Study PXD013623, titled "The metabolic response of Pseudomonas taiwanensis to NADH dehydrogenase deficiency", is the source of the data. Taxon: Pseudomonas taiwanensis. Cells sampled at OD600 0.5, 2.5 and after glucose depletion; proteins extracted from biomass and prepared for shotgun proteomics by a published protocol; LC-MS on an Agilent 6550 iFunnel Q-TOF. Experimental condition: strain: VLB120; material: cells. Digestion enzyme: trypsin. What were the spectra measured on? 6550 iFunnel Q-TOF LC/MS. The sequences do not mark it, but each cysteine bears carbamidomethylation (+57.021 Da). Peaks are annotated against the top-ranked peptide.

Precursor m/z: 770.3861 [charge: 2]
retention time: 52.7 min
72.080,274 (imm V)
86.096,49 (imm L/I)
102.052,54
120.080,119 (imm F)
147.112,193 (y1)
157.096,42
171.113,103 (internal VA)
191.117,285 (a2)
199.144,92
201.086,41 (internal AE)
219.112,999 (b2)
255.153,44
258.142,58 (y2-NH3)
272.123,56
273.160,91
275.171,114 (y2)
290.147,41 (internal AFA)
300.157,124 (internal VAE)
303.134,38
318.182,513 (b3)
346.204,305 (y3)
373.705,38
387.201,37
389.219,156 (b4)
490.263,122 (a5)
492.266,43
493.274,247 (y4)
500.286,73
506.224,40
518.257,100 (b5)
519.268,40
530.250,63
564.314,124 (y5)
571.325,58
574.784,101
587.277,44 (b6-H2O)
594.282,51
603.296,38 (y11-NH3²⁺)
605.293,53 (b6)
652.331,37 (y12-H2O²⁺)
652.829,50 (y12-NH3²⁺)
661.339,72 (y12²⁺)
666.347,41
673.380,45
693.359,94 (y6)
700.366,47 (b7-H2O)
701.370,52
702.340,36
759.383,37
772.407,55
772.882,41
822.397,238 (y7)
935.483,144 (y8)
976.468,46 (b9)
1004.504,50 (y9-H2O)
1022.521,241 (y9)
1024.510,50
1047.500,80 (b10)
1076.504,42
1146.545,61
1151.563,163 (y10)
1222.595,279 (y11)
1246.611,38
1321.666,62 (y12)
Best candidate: AFVAESIEEAFAQK
How sure: firm
PTMs: none
Molecular formula: C70H106N16O23
Calculated mass: 1538.7617 Da
Error: -2.6 ppm
From protein: Elongation factor Ts (tsf, A0ABR6V547)
Protein positions: 91-104
Organism: Pseudomonas taiwanensis
Neutral mass: 1538.758 Da
Stretches of unproven order: A1-F2